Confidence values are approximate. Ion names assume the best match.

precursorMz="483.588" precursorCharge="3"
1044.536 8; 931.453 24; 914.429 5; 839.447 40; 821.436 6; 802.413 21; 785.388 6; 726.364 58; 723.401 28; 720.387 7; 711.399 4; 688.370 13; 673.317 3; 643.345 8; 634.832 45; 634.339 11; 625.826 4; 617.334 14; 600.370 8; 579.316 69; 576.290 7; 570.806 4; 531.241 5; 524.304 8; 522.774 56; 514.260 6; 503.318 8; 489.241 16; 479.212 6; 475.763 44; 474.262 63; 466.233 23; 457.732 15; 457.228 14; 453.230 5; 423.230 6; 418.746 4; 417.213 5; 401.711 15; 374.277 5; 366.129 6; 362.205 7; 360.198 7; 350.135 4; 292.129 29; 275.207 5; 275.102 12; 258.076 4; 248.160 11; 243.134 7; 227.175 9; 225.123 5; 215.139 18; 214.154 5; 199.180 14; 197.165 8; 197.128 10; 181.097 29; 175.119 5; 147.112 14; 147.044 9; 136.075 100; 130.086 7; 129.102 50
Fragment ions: immonium Y at 136.08, y1 at 175.12, int. IL-CO at 199.18, int. LE-CO at 215.14, int. LE-H2O at 225.12, int. IL at 227.18, int. LE at 243.13, b2-NH3 at 275.10, b2 at 292.13, y3 at 360.20, y7^2+ at 401.71, y8-H2O^2+ at 457.23, y8-H2O^2+ 13C at 457.73, y8^2+ at 466.23, y4 at 489.24, y9-NH3^2+ at 514.26, y9^2+ at 522.77, y10-NH3^2+ at 570.81, y10^2+ at 579.32, y5 at 617.33, y11-H2O^2+ at 634.34, y11-NH3^2+ at 634.83, y11^2+ at 643.35, y6 at 688.37, y7-NH3 at 785.39, y7 at 802.41, y8-NH3 at 914.43, y8 at 931.45, y9 at 1044.54
Candidates:
1) YQILENAKENAR (99%)
Modifications: none
Source protein: Glycosyl hydrolase family 65 central catalytic domain protein (CLOSTASPAR_01595, C0CX74)
Species: [Clostridium] asparagiforme

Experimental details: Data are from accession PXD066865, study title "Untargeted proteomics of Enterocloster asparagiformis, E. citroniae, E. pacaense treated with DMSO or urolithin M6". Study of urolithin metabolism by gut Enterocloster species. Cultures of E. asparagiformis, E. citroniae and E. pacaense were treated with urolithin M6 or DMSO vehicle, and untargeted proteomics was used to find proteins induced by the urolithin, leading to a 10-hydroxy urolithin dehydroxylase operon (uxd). Sample details: material: cell lysate; treatment: vehicle (DMSO); time: 4 h. Digestion enzyme: trypsin. Analysis was carried out on Orbitrap Fusion.